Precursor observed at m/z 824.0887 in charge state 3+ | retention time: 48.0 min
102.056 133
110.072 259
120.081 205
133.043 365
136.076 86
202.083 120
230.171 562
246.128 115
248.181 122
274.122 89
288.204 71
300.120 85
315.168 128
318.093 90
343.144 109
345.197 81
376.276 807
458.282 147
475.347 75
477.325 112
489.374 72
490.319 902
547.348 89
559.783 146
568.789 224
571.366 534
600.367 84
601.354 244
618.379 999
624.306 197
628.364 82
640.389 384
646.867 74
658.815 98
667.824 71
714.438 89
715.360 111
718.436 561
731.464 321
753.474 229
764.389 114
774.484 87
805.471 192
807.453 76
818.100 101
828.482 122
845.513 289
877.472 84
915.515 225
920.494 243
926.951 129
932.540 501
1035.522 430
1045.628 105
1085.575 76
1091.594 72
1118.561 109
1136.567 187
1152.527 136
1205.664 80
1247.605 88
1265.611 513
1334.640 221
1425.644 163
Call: [+229.1629]-DLLFSDDTEC[+57.0215]LSNLQNK[+229.1629] - 99%
Elemental formula: C100[13C]8H174N24[15N]2O37S; Theoretical neutral mass: 2469.2463 Da; Mass error: -0.8 ppm; Cleavages seen: 16 of 16; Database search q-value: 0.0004
Assigned peaks:
* 376.276 = y1
* 490.319 = y2
* 618.379 = y3
* 731.464 = y4
* 845.513 = y5
* 932.540 = y6
* 1045.628 = y7
* 1205.664 = y8
* 345.197 = b1
* 458.282 = b2
* 571.366 = b3
* 718.436 = b4
* 805.471 = b5
* 920.494 = b6
* 1035.522 = b7
* 1136.567 = b8
* 1265.611 = b9
* 1425.644 = b10
* 600.367 = y3-H2O
* 601.354 = y3-NH3
* 714.438 = y4-NH3
* 828.482 = y5-NH3
* 915.515 = y6-NH3
* 1118.561 = b8-H2O
* 1247.605 = b9-H2O
* 202.083 = internal SN
* 246.128 = internal C[+57.0215]L-CO
* 274.122 = internal C[+57.0215]L
* 315.168 = internal LSN
* 318.093 = internal SDD
* 102.056 = imm(E)
* 120.081 = imm(F)
* 133.043 = imm(C(cam))
* 230.171 = whole tag

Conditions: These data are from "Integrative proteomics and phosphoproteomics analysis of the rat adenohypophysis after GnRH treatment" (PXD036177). The biological source of the sample is Rattus norvegicus. Recorded for this sample: material: adenohypophysis; multiplexed conditions: negative control and GnRH (gonadorelin) treated. The proteins underwent trypsin digestion. Precursors were fragmented using HCD; instrument: Q Exactive HF.